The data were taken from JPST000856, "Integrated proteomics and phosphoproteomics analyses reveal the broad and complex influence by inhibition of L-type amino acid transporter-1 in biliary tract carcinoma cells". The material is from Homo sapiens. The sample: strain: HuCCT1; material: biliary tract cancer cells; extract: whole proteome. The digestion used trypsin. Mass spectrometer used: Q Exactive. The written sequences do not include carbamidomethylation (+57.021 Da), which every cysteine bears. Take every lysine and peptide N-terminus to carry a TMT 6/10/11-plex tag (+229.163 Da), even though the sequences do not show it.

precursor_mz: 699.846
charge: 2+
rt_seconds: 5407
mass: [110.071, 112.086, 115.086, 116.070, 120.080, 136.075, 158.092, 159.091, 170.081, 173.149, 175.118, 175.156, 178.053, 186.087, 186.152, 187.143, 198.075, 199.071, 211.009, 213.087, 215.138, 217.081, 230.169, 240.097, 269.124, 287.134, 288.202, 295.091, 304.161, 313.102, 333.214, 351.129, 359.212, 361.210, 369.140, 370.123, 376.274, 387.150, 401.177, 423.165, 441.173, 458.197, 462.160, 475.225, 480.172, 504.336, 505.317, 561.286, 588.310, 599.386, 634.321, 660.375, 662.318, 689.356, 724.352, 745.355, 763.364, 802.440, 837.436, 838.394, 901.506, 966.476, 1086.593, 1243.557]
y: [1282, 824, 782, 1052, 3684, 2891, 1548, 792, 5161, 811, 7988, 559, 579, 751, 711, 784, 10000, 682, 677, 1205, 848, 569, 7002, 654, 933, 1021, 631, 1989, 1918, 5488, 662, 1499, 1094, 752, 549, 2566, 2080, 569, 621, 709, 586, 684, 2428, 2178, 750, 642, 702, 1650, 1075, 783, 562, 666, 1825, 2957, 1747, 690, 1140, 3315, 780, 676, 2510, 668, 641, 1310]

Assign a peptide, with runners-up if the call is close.
MAQ[Deamidated]YLEEER, 0.98

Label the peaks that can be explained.
112.086 [R-NH3 immonium]; 136.075 [Y immonium]; 158.092 [y1-NH3]; 175.118 [y1]; 230.169 [intact tag]; 287.134 [y2-NH3]; 304.161 [y2]; 333.214 [a1]; 361.210 [b1]; 561.286 [b3]; 724.352 [b4]; 837.436 [b5]; 838.394 [y6]; 966.476 [b6]

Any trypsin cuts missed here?
Zero.